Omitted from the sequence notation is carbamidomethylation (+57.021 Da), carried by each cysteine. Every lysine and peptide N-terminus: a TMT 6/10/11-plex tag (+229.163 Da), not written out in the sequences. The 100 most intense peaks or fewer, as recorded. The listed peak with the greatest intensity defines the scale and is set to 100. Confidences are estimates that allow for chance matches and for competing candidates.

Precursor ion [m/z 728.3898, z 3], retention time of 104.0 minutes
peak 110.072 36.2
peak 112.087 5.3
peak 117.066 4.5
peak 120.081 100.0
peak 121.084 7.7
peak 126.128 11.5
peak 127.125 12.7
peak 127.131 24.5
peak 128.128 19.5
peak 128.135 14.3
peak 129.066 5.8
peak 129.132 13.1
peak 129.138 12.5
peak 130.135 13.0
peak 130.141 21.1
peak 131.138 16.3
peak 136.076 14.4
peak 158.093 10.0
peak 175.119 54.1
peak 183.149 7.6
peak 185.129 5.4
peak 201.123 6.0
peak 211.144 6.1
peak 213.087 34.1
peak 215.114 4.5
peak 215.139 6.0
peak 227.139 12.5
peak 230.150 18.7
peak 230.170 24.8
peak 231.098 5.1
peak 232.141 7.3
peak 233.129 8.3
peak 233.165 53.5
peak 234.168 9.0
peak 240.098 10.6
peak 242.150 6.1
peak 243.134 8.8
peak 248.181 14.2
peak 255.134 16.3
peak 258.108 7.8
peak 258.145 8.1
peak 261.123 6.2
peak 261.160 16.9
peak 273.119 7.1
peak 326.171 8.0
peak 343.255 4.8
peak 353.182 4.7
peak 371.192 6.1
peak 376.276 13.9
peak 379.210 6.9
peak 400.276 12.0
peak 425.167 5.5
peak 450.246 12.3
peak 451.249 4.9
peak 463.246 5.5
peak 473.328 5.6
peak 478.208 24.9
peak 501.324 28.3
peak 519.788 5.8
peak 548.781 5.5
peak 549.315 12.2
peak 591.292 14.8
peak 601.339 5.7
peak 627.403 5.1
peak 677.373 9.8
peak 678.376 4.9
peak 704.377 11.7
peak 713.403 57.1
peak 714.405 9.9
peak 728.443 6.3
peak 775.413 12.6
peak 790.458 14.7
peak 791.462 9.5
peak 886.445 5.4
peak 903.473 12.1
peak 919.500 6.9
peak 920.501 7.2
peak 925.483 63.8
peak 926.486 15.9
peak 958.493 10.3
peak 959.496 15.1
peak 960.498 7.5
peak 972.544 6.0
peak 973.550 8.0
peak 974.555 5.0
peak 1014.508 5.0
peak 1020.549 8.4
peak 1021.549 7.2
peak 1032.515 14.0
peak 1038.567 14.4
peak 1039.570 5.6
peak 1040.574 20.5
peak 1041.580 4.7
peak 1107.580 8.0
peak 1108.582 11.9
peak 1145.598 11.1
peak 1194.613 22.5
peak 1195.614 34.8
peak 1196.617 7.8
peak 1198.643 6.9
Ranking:
1) GITPDPDILEQALLGMDR	99%
Modifications: only the fixed ones; Calculated monoisotopic mass: 2182.1507 Da; Intensity explained: 46%; Bonds covered: 12 of 17; Source protein: Methyl-accepting chemotaxis sensory transducer (Synpcc7942_1015, Q31PH4); Position in protein: 71-88; Precursor neutral mass: 2182.148 Da; Order not shown by the fragments: G1-I2, P4-D5, P6-D7, G15-D17
Explained peaks:
175.119  y1+
478.208  y4+
591.292  y5+
704.377  y6+
775.413  y7+
903.473  y8+
1032.515  y9+
1145.598  y10+
400.276  b2+
501.324  b3+
713.403  b5+
925.483  b7+
1038.567  b8+
158.093  y1-NH3+
273.119  y2-NH3+
231.098  y4-NH3++
379.210  y7-H2O++
886.445  y8-NH3+
1014.508  y9-H2O+
1020.549  b8-H2O+
473.328  a3+
326.171  int. PDI
353.182  int. LEQ-H2O
371.192  int. LEQ
425.167  int. PDPD
112.087  Imm-R-NH3
230.170  tag ion
126.128  tag reporter
127.125  tag reporter
127.131  tag reporter
128.128  tag reporter
128.135  tag reporter
129.132  tag reporter
129.138  tag reporter
130.135  tag reporter
130.141  tag reporter
131.138  tag reporter
714.405  b5+ iso1
926.486  b7+ iso1
1021.549  b8-H2O+ iso1
1039.570  b8+ iso1

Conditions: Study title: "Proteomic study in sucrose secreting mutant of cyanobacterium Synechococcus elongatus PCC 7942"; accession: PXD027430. Sample: Synechococcus elongatus PCC 7942 = FACHB-805. Experimental condition: strain: PCC 7942. enzyme=trypsin. The peptides were measured on Q Exactive HF.